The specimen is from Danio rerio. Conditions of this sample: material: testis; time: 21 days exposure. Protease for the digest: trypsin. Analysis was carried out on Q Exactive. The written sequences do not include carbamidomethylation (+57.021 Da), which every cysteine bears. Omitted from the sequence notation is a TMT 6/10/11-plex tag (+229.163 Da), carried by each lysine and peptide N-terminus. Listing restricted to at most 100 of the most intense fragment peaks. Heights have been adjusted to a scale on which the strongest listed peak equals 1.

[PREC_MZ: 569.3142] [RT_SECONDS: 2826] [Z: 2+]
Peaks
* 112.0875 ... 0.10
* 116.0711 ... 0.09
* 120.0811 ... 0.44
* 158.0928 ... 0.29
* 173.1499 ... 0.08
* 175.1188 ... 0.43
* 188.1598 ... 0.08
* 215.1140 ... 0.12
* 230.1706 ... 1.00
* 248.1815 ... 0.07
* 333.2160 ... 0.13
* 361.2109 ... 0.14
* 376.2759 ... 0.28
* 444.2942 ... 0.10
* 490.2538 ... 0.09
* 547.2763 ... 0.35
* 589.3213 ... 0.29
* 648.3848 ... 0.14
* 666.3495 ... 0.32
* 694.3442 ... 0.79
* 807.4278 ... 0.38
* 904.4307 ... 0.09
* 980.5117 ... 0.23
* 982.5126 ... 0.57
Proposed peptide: MEGFLVGR
Probability correct: 0.99
PTMs: only the fixed ones | Molecular formula: C48[13C]4H85N12[15N]O13S | Cleavages seen: 6 of 7 | Observed mass: 1136.614 Da
Interpreted peaks:
  112.0875 imm R-17
  120.0811 imm F
  158.0928 y1-17
  175.1188 y1
  215.1140 y2-17
  230.1706 cleaved tag
  333.2160 a1
  361.2109 b1
  444.2942 y4
  490.2538 b2
  547.2763 b3
  648.3848 y6
  666.3495 a4
  694.3442 b4
  807.4278 b5